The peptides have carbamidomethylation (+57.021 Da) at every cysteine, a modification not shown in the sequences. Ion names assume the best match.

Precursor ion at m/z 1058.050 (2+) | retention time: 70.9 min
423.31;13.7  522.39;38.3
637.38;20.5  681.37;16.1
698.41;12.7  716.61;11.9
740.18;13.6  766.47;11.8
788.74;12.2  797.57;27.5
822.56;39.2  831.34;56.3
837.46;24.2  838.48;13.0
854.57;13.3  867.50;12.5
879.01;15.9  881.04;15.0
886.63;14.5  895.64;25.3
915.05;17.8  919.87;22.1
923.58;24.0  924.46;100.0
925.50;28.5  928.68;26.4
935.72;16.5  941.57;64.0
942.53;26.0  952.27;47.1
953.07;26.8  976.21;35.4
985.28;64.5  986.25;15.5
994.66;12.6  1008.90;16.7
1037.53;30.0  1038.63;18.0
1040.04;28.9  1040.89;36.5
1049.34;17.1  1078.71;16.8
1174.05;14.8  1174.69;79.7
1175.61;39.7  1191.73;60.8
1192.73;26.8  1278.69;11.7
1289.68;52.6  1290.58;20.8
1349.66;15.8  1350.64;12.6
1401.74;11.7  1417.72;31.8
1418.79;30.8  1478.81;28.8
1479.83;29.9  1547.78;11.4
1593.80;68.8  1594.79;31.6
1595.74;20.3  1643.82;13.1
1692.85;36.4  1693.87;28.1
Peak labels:
423.31: y3+
522.39: y4+
637.38: y5+
766.47: y6+
837.46: y7+
924.46: y8+
1037.53: y9+
1174.69: y10+
1289.68: y11+
1417.72: y12+
831.34: y14++
895.64: y15++
952.27: y16++
698.41: b6+
941.57: b8+
1078.71: b9+
1191.73: b10+
1278.69: b11+
1349.66: b12+
1478.81: b13+
1593.80: b14+
797.57: b14++
1692.85: b15+
928.68: b16++
985.28: b17++
1643.82: y14-NH3+
886.63: y15-H2O++
681.37: b6-NH3+
923.58: b8-H2O+
1049.34: parent-H2O++
838.48: y7+ isotope
925.50: y8+ isotope
942.53: b8+ isotope
1038.63: y9+ isotope
1175.61: y10+ isotope
1192.73: b10+ isotope
1290.58: y11+ isotope
1350.64: b12+ isotope
1418.79: y12+ isotope
1479.83: b13+ isotope
1594.79: b14+ isotope
1693.87: b15+ isotope
Proposed peptide: VLIENEKDHLSAEDVYLK
How sure: firm
Formula: C94H151N23O32; Bonds covered: 15 of 17; Taxon: Staphylococcus aureus; Order taken from the database: V1-L2, N5-E6

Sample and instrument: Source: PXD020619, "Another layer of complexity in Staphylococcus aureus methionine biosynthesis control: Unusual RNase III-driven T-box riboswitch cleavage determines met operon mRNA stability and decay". The biological material was derived from Staphylococcus aureus subsp. aureus str. Newman. Sample conditions: strain: Newman; material: cells; medium: chemically defined medium without methionine; treatment: methionine addition after methionine deprivation; dose: 10 mM methionine; time: 240 min after methionine addition; method: Orbitrap Elite, label-free. Digestion enzyme: trypsin. Fragment ions were generated by CID. Fragment m/z values are accurate only to about 0.5.